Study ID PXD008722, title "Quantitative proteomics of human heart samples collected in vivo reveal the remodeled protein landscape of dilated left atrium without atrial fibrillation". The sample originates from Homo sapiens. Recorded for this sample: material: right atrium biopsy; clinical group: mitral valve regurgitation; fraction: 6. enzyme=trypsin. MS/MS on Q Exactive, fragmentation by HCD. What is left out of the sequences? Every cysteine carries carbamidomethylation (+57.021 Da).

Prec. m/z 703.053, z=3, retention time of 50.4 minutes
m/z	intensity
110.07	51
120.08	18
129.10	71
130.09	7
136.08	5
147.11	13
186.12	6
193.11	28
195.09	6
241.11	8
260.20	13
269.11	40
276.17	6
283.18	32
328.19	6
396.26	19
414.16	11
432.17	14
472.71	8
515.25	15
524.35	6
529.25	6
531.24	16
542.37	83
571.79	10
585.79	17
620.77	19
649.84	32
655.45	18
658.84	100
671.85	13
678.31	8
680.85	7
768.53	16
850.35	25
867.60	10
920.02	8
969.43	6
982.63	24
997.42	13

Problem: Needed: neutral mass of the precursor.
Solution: Multiplying (m/z − 1.00728) by 3 gives a neutral mass of 2106.137 Da.

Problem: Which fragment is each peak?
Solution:
147.11 → y(1) +K
260.20 → y(2) +L
542.37 → y(5) +PGK
655.45 → y(6) +I
768.53 → y(7) +L
867.60 → y(8) +V
982.63 → y(9) +D
920.02 → y(16)^2
269.11 → b(2) +HM
432.17 → b(3) +Y
531.24 → b(4) +V
678.31 → b(5) +F
850.35 → b(7) +GD
997.42 → b(8) +F
620.77 → b(10)^2 +KD
129.10 → y(1)-H2O
130.09 → y(1)-NH3
414.16 → b(3)-H2O
241.11 → a(2)
969.43 → a(8)
186.12 → int GK
276.17 → int FK
283.18 → int PGK
328.19 → int DVL
396.26 → int IPGK
110.07 → imm H
120.08 → imm F
136.08 → imm Y

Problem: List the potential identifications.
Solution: HMYVFGDFKDVLIPGKLK [firm]

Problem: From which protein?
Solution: Endoplasmic reticulum resident protein 44 (ERP44, Q9BS26), residues 328 to 345.

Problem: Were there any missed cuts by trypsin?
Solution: No cut occurred after K9 and K16, so the count is 2.

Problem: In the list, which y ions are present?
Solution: y1, y2, y5, y6, y7, y8, y9 and y16.